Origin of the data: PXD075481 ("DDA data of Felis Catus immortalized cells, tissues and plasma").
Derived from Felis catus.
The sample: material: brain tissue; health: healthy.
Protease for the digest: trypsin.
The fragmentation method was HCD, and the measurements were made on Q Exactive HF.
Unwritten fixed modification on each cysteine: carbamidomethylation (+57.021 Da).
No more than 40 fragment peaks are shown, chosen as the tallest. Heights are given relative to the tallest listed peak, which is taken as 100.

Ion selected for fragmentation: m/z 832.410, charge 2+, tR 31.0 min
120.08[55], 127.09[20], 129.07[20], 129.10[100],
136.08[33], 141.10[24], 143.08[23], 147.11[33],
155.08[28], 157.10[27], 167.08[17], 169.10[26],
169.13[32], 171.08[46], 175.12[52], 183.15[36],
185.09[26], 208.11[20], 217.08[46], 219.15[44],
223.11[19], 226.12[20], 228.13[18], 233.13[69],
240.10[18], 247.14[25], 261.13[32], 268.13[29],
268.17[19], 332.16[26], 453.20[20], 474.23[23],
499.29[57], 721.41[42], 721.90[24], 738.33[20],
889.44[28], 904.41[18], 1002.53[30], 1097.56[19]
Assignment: SEVQAM(+15.99)LGQSAEELR
Reliability: 90%
Mods: oxidation on M6; Formula: C67H114N20O27S; Monoisotopic mass: 1662.7883 Da; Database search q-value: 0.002; Protein match: Apolipoprotein E (NOP53, A0ABI7Y5R7); Residues: 351-365; Residues whose order the peaks leave open: S1-E2, V3-M6, G8-L14
What each peak is: y1 = 175.12; b2 = 217.08; y8 = 889.44; y9 = 1002.53